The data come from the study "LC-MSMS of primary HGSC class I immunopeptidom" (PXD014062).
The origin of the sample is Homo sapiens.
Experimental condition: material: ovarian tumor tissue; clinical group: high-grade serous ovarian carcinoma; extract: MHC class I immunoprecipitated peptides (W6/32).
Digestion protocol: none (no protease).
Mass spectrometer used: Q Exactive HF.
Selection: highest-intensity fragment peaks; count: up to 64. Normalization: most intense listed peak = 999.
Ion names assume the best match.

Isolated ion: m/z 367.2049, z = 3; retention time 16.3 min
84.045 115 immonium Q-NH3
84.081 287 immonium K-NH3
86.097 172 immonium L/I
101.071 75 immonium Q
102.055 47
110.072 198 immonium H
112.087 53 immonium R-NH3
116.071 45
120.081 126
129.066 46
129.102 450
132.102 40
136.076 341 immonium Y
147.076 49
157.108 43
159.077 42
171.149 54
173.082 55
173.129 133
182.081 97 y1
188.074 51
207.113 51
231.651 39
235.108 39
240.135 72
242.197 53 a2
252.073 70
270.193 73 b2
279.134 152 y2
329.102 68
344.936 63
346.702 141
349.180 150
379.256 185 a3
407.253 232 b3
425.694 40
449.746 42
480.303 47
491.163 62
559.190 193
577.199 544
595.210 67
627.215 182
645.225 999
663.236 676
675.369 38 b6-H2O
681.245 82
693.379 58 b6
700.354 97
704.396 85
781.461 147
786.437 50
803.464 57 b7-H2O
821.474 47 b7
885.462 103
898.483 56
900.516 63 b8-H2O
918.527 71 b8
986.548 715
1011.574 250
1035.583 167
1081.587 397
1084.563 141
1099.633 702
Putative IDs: {"RIHTGQKPY": "toss-up", "RLHTGQKPY": "toss-up"}
I/L variants: identical fragment masses.
Neutral mass: 1098.593 Da